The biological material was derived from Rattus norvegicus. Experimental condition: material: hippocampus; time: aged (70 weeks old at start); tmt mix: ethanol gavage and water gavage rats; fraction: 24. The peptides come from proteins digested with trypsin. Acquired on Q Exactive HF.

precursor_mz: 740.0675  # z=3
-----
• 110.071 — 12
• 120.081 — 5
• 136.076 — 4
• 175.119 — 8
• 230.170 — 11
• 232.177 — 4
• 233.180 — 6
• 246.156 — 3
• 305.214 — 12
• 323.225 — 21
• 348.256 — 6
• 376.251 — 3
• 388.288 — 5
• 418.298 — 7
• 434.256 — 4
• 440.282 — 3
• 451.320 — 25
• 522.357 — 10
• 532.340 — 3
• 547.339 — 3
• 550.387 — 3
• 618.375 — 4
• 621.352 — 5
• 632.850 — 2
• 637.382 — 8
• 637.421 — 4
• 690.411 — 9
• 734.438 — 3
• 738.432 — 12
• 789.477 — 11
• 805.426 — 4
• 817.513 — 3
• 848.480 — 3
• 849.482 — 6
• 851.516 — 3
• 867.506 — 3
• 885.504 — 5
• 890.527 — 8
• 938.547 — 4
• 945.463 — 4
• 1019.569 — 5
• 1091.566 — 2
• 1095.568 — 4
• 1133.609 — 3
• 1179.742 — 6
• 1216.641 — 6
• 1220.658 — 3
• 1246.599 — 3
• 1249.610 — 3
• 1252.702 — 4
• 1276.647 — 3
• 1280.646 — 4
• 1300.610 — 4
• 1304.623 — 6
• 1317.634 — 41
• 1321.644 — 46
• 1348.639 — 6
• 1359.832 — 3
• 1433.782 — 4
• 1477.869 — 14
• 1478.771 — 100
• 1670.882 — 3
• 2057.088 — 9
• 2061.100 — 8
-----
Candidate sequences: {"[TMTpro]-INGTVTENM[Oxidation]SLTDAK[TMTpro]": "confident"}
Elemental formula: C81[13C]14H162N20[15N]4O33S | Theoretical neutral mass: 2217.1808 Da | Error: -0.1 ppm | Share of listed intensity explained: 24% | Cleavages seen: 13 of 14 | Taxon: Rattus norvegicus | Order not shown by the fragments: G3-T4
Fragment matches: 451.320 = y1, 522.357 = y2, 637.382 = y3, 738.432 = y4, 851.516 = y5, 938.547 = y6, 418.298 = b1, 532.340 = b2, 690.411 = b4, 789.477 = b5, 890.527 = b6, 1019.569 = b7, 1133.609 = b8, 1280.646 = b9, 1216.641 = b9-CH4SO, 305.214 = intact tag
Probably mixed in: [TMTpro]-AASSLNLSNGETESVK[TMTpro]/3 at m/z 739.07, with 550.387 = y2, 621.352 = b4, 637.421 = y3, 734.438 = b5, 848.480 = b6, 867.506 = y5